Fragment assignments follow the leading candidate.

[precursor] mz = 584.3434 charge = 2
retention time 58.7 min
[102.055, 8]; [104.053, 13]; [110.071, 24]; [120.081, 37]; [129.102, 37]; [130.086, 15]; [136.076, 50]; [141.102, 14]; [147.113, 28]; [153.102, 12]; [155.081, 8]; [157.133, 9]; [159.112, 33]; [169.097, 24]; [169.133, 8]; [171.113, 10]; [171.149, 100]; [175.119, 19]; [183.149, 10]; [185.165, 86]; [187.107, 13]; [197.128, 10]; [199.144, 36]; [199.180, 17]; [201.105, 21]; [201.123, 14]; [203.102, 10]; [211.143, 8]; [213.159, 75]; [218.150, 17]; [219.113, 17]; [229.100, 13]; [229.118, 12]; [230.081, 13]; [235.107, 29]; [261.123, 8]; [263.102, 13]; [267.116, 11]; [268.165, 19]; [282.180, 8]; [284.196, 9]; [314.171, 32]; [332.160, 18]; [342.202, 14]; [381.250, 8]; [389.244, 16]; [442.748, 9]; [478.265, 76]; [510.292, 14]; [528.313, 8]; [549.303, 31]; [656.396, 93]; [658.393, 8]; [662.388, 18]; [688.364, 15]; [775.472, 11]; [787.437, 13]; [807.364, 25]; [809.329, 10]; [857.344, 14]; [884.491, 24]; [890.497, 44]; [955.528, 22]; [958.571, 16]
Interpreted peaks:
147.113 y1 +K
656.396 y6
787.437 y7 +M
884.491 y8 +P
442.748 y8^2
955.528 y9 +A
478.265 y9^2
213.159 b2 +IV
284.196 b3 +A
381.250 b4 +P
129.102 y1-H2O
130.086 y1-NH3
185.165 a2
268.165 internal VAP
510.292 internal PGILE
102.055 immonium E
104.053 immonium M
Proposed peptide: IVAPMPGILEK
Estimated probability: 0.99
Modifications: none
Formula: C54H94N12O14S
Precursor error: -0.9 ppm
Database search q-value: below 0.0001
Protein: GM14617p (Mccc1, Q9V9T5)
Location: 626-636
Taxon: Drosophila melanogaster
Order taken from the database: I1-V2, P6-E10

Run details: Sample: Drosophila melanogaster. Proteolysis: trypsin. Measured on Q Exactive (HCD).